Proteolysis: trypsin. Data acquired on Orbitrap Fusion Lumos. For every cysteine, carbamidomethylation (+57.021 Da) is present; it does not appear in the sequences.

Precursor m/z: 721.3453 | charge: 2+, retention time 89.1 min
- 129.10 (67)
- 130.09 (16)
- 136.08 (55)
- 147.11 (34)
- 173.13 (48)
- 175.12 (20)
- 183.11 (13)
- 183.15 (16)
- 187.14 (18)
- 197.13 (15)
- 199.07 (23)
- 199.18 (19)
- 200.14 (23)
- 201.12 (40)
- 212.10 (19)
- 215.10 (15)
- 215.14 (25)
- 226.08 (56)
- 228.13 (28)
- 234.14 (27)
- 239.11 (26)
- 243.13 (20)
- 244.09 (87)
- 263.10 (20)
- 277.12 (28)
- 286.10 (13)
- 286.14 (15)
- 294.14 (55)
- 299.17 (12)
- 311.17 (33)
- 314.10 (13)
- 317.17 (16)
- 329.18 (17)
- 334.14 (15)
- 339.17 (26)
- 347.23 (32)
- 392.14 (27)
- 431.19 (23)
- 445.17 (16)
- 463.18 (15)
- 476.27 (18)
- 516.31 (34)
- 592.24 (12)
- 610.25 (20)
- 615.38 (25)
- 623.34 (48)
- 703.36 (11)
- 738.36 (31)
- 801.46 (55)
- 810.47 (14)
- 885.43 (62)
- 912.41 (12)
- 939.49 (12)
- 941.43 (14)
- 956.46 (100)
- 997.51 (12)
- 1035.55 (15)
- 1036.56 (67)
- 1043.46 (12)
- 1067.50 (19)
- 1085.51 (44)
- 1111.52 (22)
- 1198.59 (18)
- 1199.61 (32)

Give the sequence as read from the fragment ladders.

The precursor at m/z 721.3453, charge 2+, has a neutral mass of 1440.676 Da.

y ions: C-terminus first, starting mass water plus a proton (19.018):
y1 147.11: +128.09 = K
y2 234.14: +87.03 = S
y3 347.23: +113.09 = L/I
y4 476.27: +129.04 = E
y5 623.34: +147.07 = F
y6 738.36: +115.02 = D
y7 885.43: +147.07 = F
y8 956.46: +71.03 = A
y9 1085.51: +129.05 = E
y10 1198.59: +113.08 = L/I
Beyond the last y ion, up to the whole peptide (MH+): 243.09 = a gap consistent with D + Q, or E + N, or G + W

From these steps alone: [gap 243.09]LEAFDFELSK. L = Leu or Ile.

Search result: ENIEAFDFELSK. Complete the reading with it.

243.09 Da is EN, whose residues add up to 243.086.
Calculated mass 1440.677 Da; observed 1440.676 Da.

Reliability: 0.99
Peak assignments:
147.11 → y1
234.14 → y2
347.23 → y3
476.27 → y4
623.34 → y5
738.36 → y6
885.43 → y7
956.46 → y8
1085.51 → y9
1198.59 → y10
244.09 → b2
129.10 → y1-H2O
130.09 → y1-NH3
1067.50 → y9-H2O
226.08 → b2-H2O
339.17 → b3-H2O
329.18 → a3
334.14 → int AFD
392.14 → int DFE
463.18 → int EAFD